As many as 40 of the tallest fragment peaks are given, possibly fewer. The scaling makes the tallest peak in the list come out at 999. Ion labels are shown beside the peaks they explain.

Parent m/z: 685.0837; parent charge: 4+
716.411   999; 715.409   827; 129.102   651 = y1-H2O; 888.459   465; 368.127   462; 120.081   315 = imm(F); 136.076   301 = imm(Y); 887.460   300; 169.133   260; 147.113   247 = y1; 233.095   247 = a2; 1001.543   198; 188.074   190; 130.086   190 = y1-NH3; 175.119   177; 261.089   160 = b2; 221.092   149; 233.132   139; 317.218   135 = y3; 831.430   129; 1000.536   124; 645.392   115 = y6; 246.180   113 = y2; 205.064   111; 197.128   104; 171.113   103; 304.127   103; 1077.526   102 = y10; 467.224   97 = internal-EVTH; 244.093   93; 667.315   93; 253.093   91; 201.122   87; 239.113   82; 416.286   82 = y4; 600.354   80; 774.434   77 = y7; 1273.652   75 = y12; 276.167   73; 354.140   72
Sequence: MEVTHYQDNAFKPVSSEETQVAVK
Reliability: 90%
Modifications: none
Precursor error: -0.3 ppm
Cleavages seen: 9 of 23
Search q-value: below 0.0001
Protein's organism: Proteus mirabilis
Observed mass: 2736.306 Da
Residues whose order the peaks leave open: M1-E2, V3-K12, P13-V14, S15-E17, T19-Q20
Likely co-fragmented peptide: YGM[+15.9949]IGDPTGALTR (2+), giving y1 175.119, b2 221.092, y2 276.167, b3 368.127, y7 715.409, y9 887.460, y10 1000.536

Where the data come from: The study covers Candida albicans and Proteus mirabilis HI4320. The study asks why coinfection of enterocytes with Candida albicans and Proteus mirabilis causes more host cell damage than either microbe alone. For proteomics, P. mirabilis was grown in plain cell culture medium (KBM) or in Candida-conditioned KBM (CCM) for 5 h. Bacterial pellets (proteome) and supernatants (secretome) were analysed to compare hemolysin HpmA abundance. Sample conditions: strain: HI4320; medium: KBM cell culture medium; treatment: none (unconditioned medium); time: 5 h. Proteolysis: trypsin. MS/MS acquired on Q Exactive HF.